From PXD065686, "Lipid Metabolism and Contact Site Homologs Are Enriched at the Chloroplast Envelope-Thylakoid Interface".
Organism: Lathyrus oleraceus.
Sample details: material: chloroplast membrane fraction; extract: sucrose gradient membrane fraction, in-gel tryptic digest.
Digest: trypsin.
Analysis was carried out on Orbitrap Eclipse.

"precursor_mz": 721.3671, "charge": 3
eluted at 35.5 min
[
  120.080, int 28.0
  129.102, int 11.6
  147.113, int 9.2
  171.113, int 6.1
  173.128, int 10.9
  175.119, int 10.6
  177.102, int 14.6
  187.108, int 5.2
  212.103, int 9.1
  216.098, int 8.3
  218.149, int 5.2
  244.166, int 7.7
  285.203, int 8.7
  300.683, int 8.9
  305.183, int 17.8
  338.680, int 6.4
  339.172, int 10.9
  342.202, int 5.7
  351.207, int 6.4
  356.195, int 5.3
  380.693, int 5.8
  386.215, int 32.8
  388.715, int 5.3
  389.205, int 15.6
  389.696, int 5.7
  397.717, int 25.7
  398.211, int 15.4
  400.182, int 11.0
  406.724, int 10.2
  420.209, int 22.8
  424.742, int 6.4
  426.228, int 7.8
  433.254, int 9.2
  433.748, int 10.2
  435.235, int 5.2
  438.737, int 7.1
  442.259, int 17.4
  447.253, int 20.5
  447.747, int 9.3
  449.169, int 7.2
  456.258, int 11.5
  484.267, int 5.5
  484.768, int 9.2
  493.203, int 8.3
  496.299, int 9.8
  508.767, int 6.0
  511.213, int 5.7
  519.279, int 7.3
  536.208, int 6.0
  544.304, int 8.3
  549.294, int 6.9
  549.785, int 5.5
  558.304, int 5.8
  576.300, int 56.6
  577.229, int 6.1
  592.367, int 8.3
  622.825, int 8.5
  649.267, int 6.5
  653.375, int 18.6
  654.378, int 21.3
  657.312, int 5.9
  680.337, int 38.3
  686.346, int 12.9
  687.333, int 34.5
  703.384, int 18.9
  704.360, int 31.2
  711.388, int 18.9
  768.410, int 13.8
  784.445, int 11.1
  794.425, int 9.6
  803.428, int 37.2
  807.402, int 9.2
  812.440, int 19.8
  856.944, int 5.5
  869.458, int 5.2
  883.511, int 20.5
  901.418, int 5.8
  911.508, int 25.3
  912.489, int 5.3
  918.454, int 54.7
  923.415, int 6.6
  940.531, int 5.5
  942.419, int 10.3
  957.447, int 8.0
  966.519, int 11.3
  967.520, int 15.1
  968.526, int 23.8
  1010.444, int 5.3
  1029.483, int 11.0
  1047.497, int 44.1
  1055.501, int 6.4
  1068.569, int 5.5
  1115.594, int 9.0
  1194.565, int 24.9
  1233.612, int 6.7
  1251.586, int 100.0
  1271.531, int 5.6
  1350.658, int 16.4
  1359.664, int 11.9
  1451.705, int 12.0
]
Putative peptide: RKPNSQTVGFEDVQGVDSAK [0.99]
Modified residues: none; Chemical formula: C91H148N28O33; Mass error: +1.4 ppm; Bonds covered: 16 of 19; Taxon: Pisum sativum; Observed mass: 2161.079 Da; Order not shown by the fragments: R1-K2, P3-N4, S5-Q6
Annotation: 147.113 y1, 218.149 y2, 305.183 y3, 420.209 y4, 519.279 y5, 576.300 y6, 704.360 y7, 803.428 y8, 918.454 y9, 1047.497 y10, 1194.565 y11, 1251.586 y12, 1350.658 y13, 1451.705 y14, 285.203 b2, 496.299 b4, 711.388 b6, 356.195 b6++, 812.440 b7, 406.724 b7++, 911.508 b8, 456.258 b8++, 968.526 b9, 484.768 b9++, 1115.594 b10, 558.304 b10++, 622.825 b11++, 1359.664 b12, 680.337 b12++, 129.102 y1-H2O, 686.346 y7-H2O, 687.333 y7-NH3, 1029.483 y10-H2O, 794.425 b7-H2O, 397.717 b7-H2O++, 398.211 b7-NH3++, 447.253 b8-H2O++, 447.747 b8-NH3++, 549.294 b10-H2O++, 549.785 b10-NH3++, 784.445 a7, 883.511 a8, 940.531 a9, 212.103 int(PN), 216.098 int(SQ), 400.182 int(DVQG), 449.169 int(GFED), 120.080 F immonium